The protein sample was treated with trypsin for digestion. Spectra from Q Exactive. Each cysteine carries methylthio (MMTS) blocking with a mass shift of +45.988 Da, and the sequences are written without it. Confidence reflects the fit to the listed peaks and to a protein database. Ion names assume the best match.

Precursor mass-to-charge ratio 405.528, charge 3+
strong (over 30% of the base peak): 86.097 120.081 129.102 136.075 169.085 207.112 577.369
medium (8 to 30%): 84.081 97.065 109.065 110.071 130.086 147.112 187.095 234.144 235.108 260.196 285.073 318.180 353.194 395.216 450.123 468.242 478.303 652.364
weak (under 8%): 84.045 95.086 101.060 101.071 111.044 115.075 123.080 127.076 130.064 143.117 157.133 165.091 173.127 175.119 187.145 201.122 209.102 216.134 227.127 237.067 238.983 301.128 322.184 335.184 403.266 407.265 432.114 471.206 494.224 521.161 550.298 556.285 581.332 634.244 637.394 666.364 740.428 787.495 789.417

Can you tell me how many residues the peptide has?
It has 10 residues.

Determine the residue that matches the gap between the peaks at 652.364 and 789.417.
The observed gap, 137.053, agrees with the residue mass of histidine (H), 137.059.

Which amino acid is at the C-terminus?
It is lysine (K).

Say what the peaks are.
y_1 at 147.11, y_2 at 234.14, y_4 at 468.24, y_5 at 581.33, y_6 at 652.36, y_7 at 789.42, y_7++ at 395.22, b_5 at 634.24, y_1-H2O at 129.10, y_1-NH3 at 130.09, y_2-H2O at 216.13, y_2-NH3++ at 109.07, IS-CO internal at 173.13, IS internal at 201.12, SF-CO internal at 207.11, HA internal at 209.10, SF internal at 235.11, YH internal at 301.13, HAI internal at 322.18, CYH internal at 450.12, CYHA internal at 521.16, Imm-K-NH3 at 84.08, Imm-L/I at 86.10, Imm-H at 110.07, Imm-F at 120.08, Imm-Y at 136.08

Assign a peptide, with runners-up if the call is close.
ICYHAISFSK (0.99)

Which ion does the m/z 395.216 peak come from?
m/z 395.216: y_7++, the last 7 residues (HAISFSK), charge 2+.